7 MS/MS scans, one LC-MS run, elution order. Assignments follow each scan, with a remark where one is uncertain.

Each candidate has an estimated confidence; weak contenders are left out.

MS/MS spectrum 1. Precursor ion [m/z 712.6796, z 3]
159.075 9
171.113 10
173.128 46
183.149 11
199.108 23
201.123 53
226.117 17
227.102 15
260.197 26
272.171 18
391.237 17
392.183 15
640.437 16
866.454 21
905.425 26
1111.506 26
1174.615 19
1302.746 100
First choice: TGNQFERPTTVGYMYMLK, toss-up
Peak labels:
260.197  y2
391.237  y3
905.425  y7
159.075  b2

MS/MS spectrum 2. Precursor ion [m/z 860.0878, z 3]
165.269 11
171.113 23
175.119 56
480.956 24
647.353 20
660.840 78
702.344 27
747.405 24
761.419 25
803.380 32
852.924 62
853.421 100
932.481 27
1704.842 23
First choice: VAFSFQGHPEASPGPHDVAPLFDR, very likely
Peak labels:
175.119  y1
647.353  y5
932.481  y8
660.840  y12^2+
1704.842  y16
852.924  y16^2+
171.113  b2
853.421  y16^2+ iso1

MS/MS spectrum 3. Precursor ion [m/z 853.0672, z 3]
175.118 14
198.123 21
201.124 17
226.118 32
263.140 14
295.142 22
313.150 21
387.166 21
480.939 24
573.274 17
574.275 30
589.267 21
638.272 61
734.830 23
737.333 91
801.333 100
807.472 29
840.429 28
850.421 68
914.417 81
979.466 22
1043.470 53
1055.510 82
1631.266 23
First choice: KPDDWVVGGTPQSFEIYGC(cam)M(ox)VR, very likely
Peak labels:
175.118  y1
638.272  y5
801.333  y6
914.417  y7
1043.470  y8
840.429  b7
1055.510  b10
574.275  y5-CH4SO
737.333  y6-CH4SO
850.421  y7-CH4SO
979.466  y8-CH4SO
198.123  internal-PQ-CO
226.118  internal-PQ
295.142  internal-PQS-H2O
313.150  internal-PQS

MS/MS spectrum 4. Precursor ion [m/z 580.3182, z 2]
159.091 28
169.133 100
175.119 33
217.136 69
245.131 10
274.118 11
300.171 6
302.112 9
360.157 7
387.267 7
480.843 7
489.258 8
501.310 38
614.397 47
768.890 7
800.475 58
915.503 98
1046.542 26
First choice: LMDWINVIR, near certain
Peak labels:
175.119  y1
387.267  y3
501.310  y4
614.397  y5
800.475  y6
915.503  y7
1046.542  y8
245.131  b2
360.157  b3
217.136  a2
274.118  internal-DW-CO
300.171  internal-WI
302.112  internal-DW
159.091  W immonium

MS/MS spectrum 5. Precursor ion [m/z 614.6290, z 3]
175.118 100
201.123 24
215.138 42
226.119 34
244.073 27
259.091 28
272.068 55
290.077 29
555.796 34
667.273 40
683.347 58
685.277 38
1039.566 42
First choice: EC(cam)IEEAASGVIHELER, very likely
Peak labels:
175.118  y1
683.347  y5
1039.566  y9
555.796  y10^2+
290.077  b2
272.068  b2-H2O
259.091  internal-EE

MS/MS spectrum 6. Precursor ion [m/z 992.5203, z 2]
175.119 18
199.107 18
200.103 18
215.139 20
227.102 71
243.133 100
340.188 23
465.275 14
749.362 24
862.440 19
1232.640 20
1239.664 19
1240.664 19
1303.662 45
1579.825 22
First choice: IEVPEIAEQLIDVM(ox)AAAR, very likely
Peak labels:
175.119  y1
749.362  y7
862.440  y8
1232.640  y11
1303.662  y12
243.133  b2
1239.664  y12-CH4SO
215.139  a2
199.107  internal-PE-CO
227.102  internal-PE
340.188  internal-PEI
1240.664  y12-CH4SO iso1

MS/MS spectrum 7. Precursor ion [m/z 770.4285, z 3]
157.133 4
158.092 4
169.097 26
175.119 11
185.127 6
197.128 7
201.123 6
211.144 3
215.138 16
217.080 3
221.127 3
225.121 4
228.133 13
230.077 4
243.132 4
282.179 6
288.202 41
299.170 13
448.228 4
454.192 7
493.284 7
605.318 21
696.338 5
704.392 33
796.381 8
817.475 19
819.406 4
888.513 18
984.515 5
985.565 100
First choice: EIDGGLQTVALNLPAIVTTDLR, very likely
Peak labels:
175.119  y1
288.202  y2
605.318  y5
704.392  y6
817.475  y7
888.513  y8
985.565  y9
493.284  y9^2+
243.132  b2
984.515  b10
158.092  y1-NH3
225.121  b2-H2O
454.192  b5-H2O
796.381  b8-H2O
215.138  a2
157.133  internal-AL-CO
169.097  internal-PA
185.127  internal-AL
201.123  internal-TV
211.144  internal-LP
217.080  internal-TD
228.133  internal-LN
230.077  internal-DGG
282.179  internal-LPA
299.170  internal-GLQ

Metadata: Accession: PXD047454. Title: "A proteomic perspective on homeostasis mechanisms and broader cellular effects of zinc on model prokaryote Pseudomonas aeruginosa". Origin (species): Pseudomonas aeruginosa PAO1. Proteomic study of how zinc availability affects Pseudomonas aeruginosa, comparing cultures grown in M9 minimal medium with or without 14.2 µM added Zn2+. Strain MPAO1 and a cntM knockout unable to make the zinc-complexing metabolite pseudopaline were used, with biological triplicates analysed by both DDA and DIA. The sample: material: cells; medium: M9 minimal medium; time: 16 h (mid-log phase). Protease for the digest: trypsin. The spectra were recorded on Q Exactive.